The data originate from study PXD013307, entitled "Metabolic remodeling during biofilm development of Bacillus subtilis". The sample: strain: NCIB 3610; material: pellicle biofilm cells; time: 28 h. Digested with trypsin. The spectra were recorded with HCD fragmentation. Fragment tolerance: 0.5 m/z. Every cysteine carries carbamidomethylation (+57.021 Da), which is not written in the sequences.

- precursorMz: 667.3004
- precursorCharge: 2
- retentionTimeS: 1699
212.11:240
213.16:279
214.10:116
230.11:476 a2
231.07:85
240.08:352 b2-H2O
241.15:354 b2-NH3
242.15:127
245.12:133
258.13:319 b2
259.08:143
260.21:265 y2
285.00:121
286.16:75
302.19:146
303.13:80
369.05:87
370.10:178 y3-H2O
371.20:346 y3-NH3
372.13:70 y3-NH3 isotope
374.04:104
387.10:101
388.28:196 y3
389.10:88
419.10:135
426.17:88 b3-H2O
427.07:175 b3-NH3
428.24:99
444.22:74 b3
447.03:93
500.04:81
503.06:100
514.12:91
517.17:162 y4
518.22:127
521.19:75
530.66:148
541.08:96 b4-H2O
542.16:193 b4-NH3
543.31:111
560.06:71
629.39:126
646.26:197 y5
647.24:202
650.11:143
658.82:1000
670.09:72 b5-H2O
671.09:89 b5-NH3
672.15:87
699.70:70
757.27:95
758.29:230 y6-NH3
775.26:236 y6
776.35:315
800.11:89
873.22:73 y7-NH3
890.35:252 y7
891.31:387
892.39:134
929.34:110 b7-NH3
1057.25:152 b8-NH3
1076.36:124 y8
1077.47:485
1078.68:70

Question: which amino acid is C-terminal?
Lysine, K.

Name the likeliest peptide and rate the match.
{"QEWDEEEQLK": 0.99}

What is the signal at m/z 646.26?
m/z: 646.26 | Ion: y5 | Description: the last 5 residues (EEQLK), charge 1+

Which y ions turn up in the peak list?
y2, y3, y4, y5, y6, y7 and y8.

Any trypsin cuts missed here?
Zero.